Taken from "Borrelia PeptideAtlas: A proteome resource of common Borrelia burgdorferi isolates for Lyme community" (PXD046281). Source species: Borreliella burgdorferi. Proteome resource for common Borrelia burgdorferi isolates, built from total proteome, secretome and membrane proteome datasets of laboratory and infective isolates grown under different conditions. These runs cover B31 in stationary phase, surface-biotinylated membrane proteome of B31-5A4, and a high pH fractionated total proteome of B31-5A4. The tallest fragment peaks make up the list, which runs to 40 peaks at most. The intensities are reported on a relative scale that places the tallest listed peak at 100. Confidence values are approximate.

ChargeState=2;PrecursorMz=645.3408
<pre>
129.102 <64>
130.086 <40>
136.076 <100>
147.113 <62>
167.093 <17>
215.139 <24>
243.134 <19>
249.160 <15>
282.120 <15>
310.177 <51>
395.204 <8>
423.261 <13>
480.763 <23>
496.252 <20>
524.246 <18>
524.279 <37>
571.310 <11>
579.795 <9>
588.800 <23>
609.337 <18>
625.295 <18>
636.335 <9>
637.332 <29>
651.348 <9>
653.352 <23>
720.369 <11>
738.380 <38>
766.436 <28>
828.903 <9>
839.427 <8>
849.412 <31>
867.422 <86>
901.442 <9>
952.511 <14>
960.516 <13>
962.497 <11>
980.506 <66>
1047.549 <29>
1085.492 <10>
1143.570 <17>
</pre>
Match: no reliable match
Observed mass: 1288.667 Da